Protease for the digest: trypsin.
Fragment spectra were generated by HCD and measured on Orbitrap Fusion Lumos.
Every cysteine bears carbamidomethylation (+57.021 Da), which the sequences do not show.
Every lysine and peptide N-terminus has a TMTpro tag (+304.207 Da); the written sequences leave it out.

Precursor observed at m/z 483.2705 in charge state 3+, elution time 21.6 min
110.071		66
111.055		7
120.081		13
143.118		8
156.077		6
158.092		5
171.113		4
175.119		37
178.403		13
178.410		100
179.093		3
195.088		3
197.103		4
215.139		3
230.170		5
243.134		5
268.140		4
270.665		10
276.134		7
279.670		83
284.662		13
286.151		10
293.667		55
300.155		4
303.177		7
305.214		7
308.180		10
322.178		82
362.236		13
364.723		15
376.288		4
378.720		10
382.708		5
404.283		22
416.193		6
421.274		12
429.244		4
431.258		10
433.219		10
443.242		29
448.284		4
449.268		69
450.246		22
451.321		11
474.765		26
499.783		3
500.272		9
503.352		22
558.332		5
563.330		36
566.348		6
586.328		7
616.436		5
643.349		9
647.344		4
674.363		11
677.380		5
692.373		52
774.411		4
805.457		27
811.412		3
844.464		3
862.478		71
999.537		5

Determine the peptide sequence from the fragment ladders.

For precursor m/z 483.2705 and charge 3+: neutral mass 1446.790 Da.

y ions in order from the C-terminus, measured from water plus a proton (19.018):
y1 175.119: +156.101 = R
y2 303.177: +128.058 = Q
y3 450.246: +147.069 = F
y4 563.330: +113.084 = L/I
y5 692.373: +129.043 = E
y6 805.457: +113.084 = L/I
y7 862.478: +57.021 = G
y8 999.537: +137.059 = H
How far from the last y ion to MH+? 448.26 = a gap that could be G + S, after taking off the terminal +304.21

In the b series, reading runs from the N-terminus and begins at a proton (1.007):
b1 362.236: +361.229 = G with the terminal +304.21
b2 449.268: +87.032 = S
b3 586.328: +137.060 = H
b4 643.349: +57.021 = G

The peptide in the match is GSHGLEIFQR, at 1446.790 Da by calculation. Telling L from I takes more than these masses.

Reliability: 0.99
Ions assigned: 110.071 imm(H) | 120.081 imm(F) | 143.118 internal GL-CO | 158.092 y1-NH3 | 171.113 internal GL | 175.119 y1 | 195.088 internal HG | 215.139 internal LE-CO | 243.134 internal LE | 276.134 internal FQ | 284.662 b3-H2O++ | 286.151 y2-NH3 | 293.667 b3++ | 300.155 internal GLE | 303.177 y2 | 305.214 whole tag | 322.178 b4++ | 362.236 b1 | 378.720 b5++ | 421.274 a2 | 431.258 b2-H2O | 433.219 y3-NH3 | 443.242 b6++ | 449.268 b2 | 450.246 y3 | 499.783 b7++ | 500.272 y8++ | 558.332 a3 | 563.330 y4 | 586.328 b3 | 643.349 b4 | 674.363 y5-H2O | 692.373 y5 | 805.457 y6 | 844.464 y7-H2O | 862.478 y7 | 999.537 y8